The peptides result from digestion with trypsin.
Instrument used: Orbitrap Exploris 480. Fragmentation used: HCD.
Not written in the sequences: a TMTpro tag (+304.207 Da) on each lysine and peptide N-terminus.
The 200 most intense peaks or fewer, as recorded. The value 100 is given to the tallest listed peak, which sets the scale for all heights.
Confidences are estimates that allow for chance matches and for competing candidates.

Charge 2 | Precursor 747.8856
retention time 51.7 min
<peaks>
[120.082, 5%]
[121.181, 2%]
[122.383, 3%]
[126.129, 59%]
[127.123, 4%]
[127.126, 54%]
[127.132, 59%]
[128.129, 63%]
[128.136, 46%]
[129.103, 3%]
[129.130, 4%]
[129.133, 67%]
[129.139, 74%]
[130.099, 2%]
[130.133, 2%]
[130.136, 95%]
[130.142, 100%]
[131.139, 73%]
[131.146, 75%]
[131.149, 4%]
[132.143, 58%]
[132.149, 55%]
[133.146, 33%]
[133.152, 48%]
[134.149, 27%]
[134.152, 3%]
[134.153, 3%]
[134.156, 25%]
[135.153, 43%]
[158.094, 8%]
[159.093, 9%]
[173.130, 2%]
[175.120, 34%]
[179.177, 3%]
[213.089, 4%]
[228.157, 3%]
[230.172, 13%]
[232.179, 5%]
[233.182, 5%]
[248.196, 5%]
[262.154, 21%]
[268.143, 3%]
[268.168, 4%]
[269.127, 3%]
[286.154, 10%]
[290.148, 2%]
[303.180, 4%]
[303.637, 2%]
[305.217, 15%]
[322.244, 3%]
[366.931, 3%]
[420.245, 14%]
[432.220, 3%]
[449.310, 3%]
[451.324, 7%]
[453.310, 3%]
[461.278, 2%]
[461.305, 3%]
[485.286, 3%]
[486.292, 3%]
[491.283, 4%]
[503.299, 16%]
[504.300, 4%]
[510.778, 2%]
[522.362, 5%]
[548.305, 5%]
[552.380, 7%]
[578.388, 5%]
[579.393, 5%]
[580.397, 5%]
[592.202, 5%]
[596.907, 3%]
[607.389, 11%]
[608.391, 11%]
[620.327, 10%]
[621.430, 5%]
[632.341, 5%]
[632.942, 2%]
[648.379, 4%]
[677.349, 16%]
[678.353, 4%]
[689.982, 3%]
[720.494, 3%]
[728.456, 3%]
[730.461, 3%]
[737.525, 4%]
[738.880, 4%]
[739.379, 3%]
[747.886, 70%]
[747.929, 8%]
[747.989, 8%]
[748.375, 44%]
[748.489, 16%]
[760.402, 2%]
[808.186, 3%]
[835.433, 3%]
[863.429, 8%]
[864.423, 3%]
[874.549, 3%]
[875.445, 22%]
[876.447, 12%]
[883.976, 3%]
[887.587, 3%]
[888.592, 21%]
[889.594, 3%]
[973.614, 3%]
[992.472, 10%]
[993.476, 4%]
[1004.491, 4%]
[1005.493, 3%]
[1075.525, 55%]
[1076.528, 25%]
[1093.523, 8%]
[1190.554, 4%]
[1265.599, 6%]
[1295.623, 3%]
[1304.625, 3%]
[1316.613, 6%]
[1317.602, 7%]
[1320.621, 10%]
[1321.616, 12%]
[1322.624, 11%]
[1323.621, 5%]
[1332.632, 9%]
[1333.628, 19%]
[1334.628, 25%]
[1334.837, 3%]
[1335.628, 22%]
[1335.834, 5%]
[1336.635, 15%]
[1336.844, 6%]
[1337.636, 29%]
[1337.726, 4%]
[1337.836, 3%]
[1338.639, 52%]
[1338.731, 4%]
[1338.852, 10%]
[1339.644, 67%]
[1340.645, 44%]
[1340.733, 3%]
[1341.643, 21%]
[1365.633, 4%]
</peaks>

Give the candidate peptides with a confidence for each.
DAEGWETVQR, 99%

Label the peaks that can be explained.
175.12 = y1 +R; 303.18 = y2 +Q; 503.30 = y4 +TV; 632.34 = y5 +E; 875.45 = y7 +GW; 1004.49 = y8 +E; 1075.53 = y9 +A; 420.25 = b1 +D; 491.28 = b2 +A; 620.33 = b3 +E; 677.35 = b4 +G; 863.43 = b5 +W; 992.47 = b6 +E; 1093.52 = b7 +T; 158.09 = y1-NH3; 286.15 = y2-NH3; 485.29 = y4-H2O; 835.43 = a5; 738.88 = parent-H2O^2; 747.89 = parent^2; 159.09 = imm. W; 305.22 = intact tag; 126.13 = tag reporter; 127.12 = tag reporter; 127.13 = tag reporter; 127.13 = tag reporter; 128.13 = tag reporter; 128.14 = tag reporter; 129.13 = tag reporter; 129.13 = tag reporter; 129.14 = tag reporter; 130.13 = tag reporter; 130.14 = tag reporter; 130.14 = tag reporter; 131.14 = tag reporter; 131.15 = tag reporter; 131.15 = tag reporter; 132.14 = tag reporter; 132.15 = tag reporter; 133.15 = tag reporter; 133.15 = tag reporter; 134.15 = tag reporter; 134.15 = tag reporter; 134.15 = tag reporter; 134.16 = tag reporter; 135.15 = tag reporter; 504.30 = y4 M+1; 678.35 = b4 M+1; 739.38 = parent-H2O^2 M+1; 876.45 = y7 M+1; 993.48 = b6 M+1; 1005.49 = y8 M+1; 1076.53 = y9 M+1

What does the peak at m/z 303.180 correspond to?
The ion observed at m/z 303.180 is y2. It represents the last 2 residues (QR), charge 1+.